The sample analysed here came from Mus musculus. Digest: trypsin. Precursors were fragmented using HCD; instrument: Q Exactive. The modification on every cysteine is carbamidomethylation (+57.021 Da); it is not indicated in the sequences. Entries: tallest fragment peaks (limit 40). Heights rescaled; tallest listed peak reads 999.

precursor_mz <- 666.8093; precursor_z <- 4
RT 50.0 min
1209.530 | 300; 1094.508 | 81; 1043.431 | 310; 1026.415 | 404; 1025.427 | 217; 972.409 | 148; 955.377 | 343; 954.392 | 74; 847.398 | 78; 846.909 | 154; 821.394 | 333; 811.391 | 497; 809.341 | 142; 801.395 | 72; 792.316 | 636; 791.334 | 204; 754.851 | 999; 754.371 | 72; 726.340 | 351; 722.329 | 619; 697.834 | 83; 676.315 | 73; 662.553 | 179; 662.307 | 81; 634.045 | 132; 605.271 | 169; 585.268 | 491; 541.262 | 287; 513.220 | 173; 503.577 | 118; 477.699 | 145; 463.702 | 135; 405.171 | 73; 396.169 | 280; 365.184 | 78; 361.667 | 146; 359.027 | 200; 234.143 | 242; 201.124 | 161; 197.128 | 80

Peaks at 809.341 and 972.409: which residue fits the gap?
Subtraction gives 163.068, which matches the residue mass of tyrosine (Y) (163.063).

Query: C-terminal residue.
That is lysine (K).

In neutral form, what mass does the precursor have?
2663.208 Da. Working: subtract the proton mass 1.00728 from the m/z, then multiply by 4.

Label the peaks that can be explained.
234.143 y2+
361.667 y6++
365.184 y3+
396.169 b7-H2O++
405.171 b7++
477.699 b8-H2O++
513.220 b9-H2O++
541.262 y13+++
585.268 y5+
605.271 y10++
662.307 parent-H2O++++
662.553 parent-NH3++++
722.329 y6+
726.340 y11++
754.851 y12++
791.334 b7-H2O+
792.316 b7-NH3+
809.341 b7+
811.391 y13++
821.394 y7+
846.909 y14++
954.392 b8-H2O+
955.377 b8-NH3+
972.409 b8+
1025.427 b9-H2O+
1026.415 b9-NH3+
1043.431 b9+
1094.508 y9+
1209.530 y10+

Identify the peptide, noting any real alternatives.
QLGHEEDYALGK(+114.04)DCIVHGYMSK - 99%